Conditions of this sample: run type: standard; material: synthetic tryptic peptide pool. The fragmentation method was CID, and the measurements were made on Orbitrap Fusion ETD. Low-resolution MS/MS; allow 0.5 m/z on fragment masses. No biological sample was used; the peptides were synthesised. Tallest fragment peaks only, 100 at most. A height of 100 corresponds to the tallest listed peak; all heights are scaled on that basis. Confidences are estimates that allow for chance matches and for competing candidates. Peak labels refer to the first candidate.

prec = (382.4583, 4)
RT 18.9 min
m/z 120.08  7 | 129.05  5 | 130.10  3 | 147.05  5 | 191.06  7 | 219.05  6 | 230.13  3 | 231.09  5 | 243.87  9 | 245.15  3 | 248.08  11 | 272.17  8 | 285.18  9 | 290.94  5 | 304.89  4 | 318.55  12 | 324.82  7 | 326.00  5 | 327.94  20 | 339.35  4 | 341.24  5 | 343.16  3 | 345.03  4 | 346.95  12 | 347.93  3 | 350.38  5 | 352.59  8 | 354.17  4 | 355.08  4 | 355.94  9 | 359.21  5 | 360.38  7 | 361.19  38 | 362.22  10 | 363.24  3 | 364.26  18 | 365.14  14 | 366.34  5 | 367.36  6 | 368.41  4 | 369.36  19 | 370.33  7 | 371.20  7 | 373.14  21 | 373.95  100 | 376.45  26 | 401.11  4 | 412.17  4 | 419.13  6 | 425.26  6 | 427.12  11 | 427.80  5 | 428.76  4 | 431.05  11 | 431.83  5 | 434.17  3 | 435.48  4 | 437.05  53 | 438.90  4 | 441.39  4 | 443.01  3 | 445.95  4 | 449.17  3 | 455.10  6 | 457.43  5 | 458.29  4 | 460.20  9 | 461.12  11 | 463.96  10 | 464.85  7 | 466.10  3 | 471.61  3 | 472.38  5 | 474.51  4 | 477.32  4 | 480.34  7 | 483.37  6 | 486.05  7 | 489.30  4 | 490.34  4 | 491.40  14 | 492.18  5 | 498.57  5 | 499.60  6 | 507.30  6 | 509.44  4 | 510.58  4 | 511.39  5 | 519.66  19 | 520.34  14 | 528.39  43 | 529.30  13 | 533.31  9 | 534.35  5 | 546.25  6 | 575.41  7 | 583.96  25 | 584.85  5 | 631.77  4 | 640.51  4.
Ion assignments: 147.05 is y1 +K, 248.08 is y2 +T, 361.19 is y3 +L, 489.30 is y4 +Q, 546.25 is y5 +G, 463.96 is y8^2+ +HDQ, 376.45 is y10^3+ +LS, 491.40 is b8^2+, 519.66 is b9^2+ +G, 583.96 is b10^2+ +Q, 461.12 is b12^3+ +LT, 528.39 is y5-H2O, 373.14 is a3, 120.08 is imm. F, 362.22 is y3 isotope, 529.30 is y5-H2O isotope
Likeliest peptide: PRFLSHDQGQLTK (99%)
Modifications: none | Theoretical neutral mass: 1525.8001 Da | Precursor mass error: +2.6 ppm | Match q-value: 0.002 | Measured neutral mass: 1525.804 Da | Peptide ends: one end was not made by the enzyme | Order not shown by the fragments: P1-F3, L4-S5, H6-Q8